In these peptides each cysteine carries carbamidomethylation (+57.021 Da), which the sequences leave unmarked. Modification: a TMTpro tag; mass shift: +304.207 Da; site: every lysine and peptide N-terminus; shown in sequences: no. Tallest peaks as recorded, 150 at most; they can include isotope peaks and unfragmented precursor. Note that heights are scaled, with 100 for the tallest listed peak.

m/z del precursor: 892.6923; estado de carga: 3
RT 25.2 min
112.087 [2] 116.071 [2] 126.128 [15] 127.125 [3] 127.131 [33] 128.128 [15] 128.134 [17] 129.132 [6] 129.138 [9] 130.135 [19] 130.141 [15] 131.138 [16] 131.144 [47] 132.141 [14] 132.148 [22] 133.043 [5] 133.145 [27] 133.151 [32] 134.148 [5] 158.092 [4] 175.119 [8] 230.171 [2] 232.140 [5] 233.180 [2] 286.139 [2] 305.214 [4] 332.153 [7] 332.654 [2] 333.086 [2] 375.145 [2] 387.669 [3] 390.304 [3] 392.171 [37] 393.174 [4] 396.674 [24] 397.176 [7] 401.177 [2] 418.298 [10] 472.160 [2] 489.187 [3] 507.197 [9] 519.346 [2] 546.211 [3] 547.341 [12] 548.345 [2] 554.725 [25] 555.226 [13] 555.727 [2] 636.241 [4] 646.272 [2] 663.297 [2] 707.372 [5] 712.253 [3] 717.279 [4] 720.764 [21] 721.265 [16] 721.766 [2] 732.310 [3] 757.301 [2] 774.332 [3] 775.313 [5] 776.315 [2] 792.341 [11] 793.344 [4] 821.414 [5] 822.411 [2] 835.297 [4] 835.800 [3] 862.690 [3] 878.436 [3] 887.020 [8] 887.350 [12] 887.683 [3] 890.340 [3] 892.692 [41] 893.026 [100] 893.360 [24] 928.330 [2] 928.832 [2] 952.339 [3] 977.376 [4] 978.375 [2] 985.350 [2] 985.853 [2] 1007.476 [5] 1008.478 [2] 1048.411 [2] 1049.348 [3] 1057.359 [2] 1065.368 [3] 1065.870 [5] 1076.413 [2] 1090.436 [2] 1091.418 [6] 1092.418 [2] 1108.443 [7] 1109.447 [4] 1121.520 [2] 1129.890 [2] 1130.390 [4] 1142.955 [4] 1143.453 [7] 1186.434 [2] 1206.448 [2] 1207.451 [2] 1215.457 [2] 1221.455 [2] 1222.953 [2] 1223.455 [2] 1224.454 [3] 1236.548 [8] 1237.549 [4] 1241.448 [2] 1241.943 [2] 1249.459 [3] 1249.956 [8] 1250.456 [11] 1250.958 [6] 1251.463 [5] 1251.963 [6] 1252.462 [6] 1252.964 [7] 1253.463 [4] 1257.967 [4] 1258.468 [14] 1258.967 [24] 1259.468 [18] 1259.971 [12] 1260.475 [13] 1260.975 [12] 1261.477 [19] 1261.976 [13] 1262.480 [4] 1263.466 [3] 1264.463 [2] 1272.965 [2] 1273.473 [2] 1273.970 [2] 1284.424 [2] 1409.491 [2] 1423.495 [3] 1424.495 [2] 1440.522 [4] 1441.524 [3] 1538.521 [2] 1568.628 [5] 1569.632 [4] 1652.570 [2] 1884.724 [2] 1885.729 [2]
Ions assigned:
175.119 y1
232.140 y2
392.171 y3
507.197 y4
663.297 y5
332.153 y5++
792.341 y6
396.674 y6++
1108.443 y9
554.725 y9++
1440.522 y12
720.764 y12++
835.297 y14++
928.330 y16++
985.350 y17++
1065.368 y18++
1129.890 y19++
418.298 b1
547.341 b2
707.372 b3
821.414 b4
878.436 b5
1007.476 b6
1121.520 b7
1236.548 b8
1568.628 b11
1884.724 b14
1142.955 b17++
158.092 y1-NH3
375.145 y3-NH3
489.187 y4-H2O
646.272 y5-NH3
774.332 y6-H2O
775.313 y6-NH3
387.669 y6-H2O++
890.340 y7-NH3
977.376 y8-NH3
1090.436 y9-H2O
1091.418 y9-NH3
546.211 y9-NH3++
1206.448 y10-NH3
1263.466 y11-NH3
1423.495 y12-NH3
712.253 y12-NH3++
1538.521 y13-NH3
1652.570 y14-NH3
390.304 a1
519.346 a2
887.020 p-NH3+++
892.692 p+++
333.086 internal DCG
401.177 internal DER
112.087 imm. R-NH3
133.043 imm. C(cam)
305.214 intact tag
126.128 reporter
127.125 reporter
127.131 reporter
128.128 reporter
128.134 reporter
129.132 reporter
129.138 reporter
130.135 reporter
130.141 reporter
131.138 reporter
131.144 reporter
132.141 reporter
132.148 reporter
133.145 reporter
133.151 reporter
134.148 reporter
332.654 y5++ M+1
393.174 y3 M+1
397.176 y6++ M+1
548.345 b2 M+1
555.226 y9++ M+1
555.727 y9++ M+2
721.265 y12++ M+1
721.766 y12++ M+2
776.315 y6-NH3 M+1
793.344 y6 M+1
822.411 b4 M+1
835.800 y14++ M+1
887.350 p-NH3+++ M+1
887.683 p-NH3+++ M+2
893.026 p+++ M+1
893.360 p+++ M+2
928.832 y16++ M+1
978.375 y8-NH3 M+1
985.853 y17++ M+1
1008.478 b6 M+1
1065.870 y18++ M+1
1092.418 y9-NH3 M+1
1109.447 y9 M+1
1130.390 y19++ M+1
1143.453 b17++ M+1
1207.451 y10-NH3 M+1
1237.549 b8 M+1
1264.463 y11-NH3 M+1
1424.495 y12-NH3 M+1
1441.524 y12 M+1
1569.632 b11 M+1
1885.729 b14 M+1
Best match: LECNGENDCGDNSDERDCGR
Estimated probability: 99%
Molecular formula: C93[13C]7H159N33[15N]2O45S3
Precursor error: -0.6 ppm
Intensity explained: 78%
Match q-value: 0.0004
Organism: Homo sapiens
Measured neutral mass: 2675.055 Da
Order not shown by the fragments: C9-D11, N12-D14

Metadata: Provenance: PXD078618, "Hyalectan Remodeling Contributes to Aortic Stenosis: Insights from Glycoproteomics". The material is from Homo sapiens. Recorded for this sample: material: aortic valve leaflet; extract: guanidine HCl extract, glycopeptide enriched (HILIC-Z); multiplexed groups: control valve, noncalcified and calcified regions of diseased valve, pooled reference. Cleaved with trypsin. MS/MS on Orbitrap Ascend, fragmentation by HCD.